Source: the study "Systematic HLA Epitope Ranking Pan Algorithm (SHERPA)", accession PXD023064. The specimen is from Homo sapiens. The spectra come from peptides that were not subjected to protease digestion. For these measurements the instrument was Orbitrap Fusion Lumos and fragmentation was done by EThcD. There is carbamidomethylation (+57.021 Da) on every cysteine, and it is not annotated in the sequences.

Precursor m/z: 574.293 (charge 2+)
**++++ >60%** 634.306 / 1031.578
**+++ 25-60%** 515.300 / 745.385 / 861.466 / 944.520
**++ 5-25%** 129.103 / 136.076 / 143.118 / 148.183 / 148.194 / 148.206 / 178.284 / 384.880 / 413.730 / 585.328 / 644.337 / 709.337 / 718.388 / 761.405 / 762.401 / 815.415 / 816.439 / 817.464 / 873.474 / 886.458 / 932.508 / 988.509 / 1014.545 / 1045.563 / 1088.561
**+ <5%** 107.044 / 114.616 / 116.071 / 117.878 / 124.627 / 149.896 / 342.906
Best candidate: [+42.0106]-TDKTEKVAVD
Match probability: 0.99
Other possibilities: -
PTMs: acetylation on the N-terminus
Chemical formula: C48H82N12O20
Calculated mass: 1146.5768 Da
Matched intensity: 59%
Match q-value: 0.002
Fragment ions:
mz,ion
116.07,a1
515.30,z5
634.31,c5
644.34,z6
745.39,b6
761.41,y7
762.40,c6
861.47,c7
873.47,z8
932.51,c8
988.51,z9
1014.55,b9
1031.58,c9